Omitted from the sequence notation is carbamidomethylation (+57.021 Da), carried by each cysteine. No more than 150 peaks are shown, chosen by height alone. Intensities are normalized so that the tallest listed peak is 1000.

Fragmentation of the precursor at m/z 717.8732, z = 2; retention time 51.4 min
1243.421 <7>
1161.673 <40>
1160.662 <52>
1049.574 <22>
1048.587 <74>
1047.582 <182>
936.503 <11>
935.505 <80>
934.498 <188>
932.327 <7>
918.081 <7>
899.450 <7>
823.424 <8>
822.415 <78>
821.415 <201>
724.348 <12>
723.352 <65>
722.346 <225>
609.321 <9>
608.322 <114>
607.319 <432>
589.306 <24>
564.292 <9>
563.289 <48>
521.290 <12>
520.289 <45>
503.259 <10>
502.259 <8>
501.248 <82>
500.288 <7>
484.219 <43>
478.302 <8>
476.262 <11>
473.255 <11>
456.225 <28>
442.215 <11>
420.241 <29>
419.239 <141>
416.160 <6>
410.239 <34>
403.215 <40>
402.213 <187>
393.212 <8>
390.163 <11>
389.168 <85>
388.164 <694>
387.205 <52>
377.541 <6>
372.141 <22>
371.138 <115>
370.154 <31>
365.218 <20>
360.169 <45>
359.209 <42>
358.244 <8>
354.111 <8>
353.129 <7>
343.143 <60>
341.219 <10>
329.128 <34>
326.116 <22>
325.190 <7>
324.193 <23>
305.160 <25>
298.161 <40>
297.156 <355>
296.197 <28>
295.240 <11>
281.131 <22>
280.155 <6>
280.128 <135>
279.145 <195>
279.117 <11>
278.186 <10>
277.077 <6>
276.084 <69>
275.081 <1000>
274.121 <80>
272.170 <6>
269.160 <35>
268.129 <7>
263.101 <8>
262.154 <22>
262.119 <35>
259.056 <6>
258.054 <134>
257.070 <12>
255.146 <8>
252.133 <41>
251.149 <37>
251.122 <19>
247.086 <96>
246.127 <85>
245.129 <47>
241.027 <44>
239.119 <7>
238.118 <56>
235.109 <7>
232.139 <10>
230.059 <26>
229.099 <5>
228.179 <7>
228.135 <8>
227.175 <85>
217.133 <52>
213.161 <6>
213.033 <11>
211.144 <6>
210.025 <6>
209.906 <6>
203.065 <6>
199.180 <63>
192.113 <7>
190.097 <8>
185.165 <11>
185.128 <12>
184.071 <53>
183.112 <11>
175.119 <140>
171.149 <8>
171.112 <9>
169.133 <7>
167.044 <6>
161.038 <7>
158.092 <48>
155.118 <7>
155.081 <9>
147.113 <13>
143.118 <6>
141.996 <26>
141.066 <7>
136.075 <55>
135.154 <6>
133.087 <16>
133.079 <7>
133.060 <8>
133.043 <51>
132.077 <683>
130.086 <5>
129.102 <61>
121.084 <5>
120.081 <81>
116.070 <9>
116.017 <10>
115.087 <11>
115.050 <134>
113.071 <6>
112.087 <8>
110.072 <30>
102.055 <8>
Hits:
1. NCILLVDSTPFR (confident)
Mass error: -1.3 ppm; Matched intensity: 65%; Backbone bonds with an ion: 9 of 11; Residues whose order the peaks leave open: N1-C2, P10-F11
What each peak is:
  112.087 Imm-R-NH3
  120.081 Imm-F
  121.084 Imm-F 13C
  133.043 Imm-C(cam)
  158.092 y1-NH3
  175.119 y1
  185.165 internal-LV-CO
  199.180 internal-IL-CO
  203.065 internal-DS
  213.161 internal-LV
  217.133 internal-PF-CO
  227.175 internal-IL
  228.179 internal-IL 13C
  245.129 internal-PF
  246.127 internal-CI-CO
  247.086 a2
  257.070 b2-H2O
  258.054 b2-NH3
  259.056 b2-NH3 13C
  274.121 internal-CI
  275.081 b2
  276.084 b2 13C
  305.160 y2-NH3
  360.169 a3
  370.154 b3-H2O
  371.138 b3-NH3
  372.141 b3-NH3 13C
  387.205 internal-CIL
  388.164 b3
  389.168 b3 13C
  402.213 y3-NH3
  403.215 y3-NH3 13C
  419.239 y3
  420.241 y3 13C
  473.255 a4
  484.219 b4-NH3
  500.288 internal-CILL
  501.248 b4
  503.259 y4-NH3
  520.289 y4
  521.290 y4 13C
  589.306 y5-H2O
  607.319 y5
  608.322 y5 13C
  609.321 y5 13C2
  722.346 y6
  723.352 y6 13C
  821.415 y7
  822.415 y7 13C
  823.424 y7 13C2
  934.498 y8
  935.505 y8 13C
  936.503 y8 13C2
  1047.582 y9
  1048.587 y9 13C
  1160.662 y10
  1161.673 y10 13C

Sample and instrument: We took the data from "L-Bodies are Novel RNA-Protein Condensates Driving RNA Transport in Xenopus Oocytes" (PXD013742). The sample was prepared from Xenopus laevis. Sample conditions: material: oocyte lysate, cross-linked, size-exclusion void-volume fractions; time: stage II oocyte. Protease: trypsin. The data come from Q Exactive.